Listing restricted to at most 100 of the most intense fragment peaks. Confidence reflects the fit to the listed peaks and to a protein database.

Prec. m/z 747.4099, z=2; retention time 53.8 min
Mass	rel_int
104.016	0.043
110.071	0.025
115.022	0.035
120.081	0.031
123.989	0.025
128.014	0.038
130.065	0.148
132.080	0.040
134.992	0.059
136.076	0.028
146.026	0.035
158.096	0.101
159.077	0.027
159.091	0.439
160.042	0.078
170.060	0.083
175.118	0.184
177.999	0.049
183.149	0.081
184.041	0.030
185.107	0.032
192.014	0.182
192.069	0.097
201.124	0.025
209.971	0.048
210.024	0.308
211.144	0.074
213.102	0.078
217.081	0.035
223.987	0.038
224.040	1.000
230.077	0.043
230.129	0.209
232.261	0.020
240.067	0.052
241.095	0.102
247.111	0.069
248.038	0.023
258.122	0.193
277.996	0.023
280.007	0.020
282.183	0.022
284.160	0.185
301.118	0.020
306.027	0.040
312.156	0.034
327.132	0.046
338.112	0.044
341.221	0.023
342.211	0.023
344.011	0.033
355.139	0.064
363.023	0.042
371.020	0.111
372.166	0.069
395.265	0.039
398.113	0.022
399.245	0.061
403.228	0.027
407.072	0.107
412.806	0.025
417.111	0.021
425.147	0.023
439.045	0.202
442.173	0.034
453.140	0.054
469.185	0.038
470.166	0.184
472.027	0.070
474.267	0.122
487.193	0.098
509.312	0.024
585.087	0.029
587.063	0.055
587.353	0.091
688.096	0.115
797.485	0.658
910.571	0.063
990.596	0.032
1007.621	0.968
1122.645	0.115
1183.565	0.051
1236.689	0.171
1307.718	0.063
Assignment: WANDPLPIIALDR
Confidence: confident, 99%
Alternative assignments: none
Modified residues: none
Elemental formula: C69H108N18O19
Monoisotopic mass: 1492.8038 Da
Intensity explained: 48%
Cleavages seen: 10 of 12
Measured neutral mass: 1492.805 Da
Assigned peaks: 1007.621 [y9], 797.485 [y7], 159.091 [W immonium], 230.129 [a2], 258.122 [b2], 175.118 [y1], 470.166 [b4-NH3], 1236.689 [y11], 474.267 [y4], 1122.645 [y10], 487.193 [b4], 587.353 [y5], 183.149 [int. PL-CO], 211.144 [int. PL], 372.166 [b3], 355.139 [b3-NH3], 910.571 [y8], 1307.718 [y12], 399.245 [y7^2], 230.077 [int. ND], 395.265 [int. PIIA], 469.185 [b4-H2O], 990.596 [y9-NH3], 403.228 [y3], 342.211 [y6-NH3^2]

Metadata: The digestion used trypsin. Spectra were acquired on Q Exactive HF.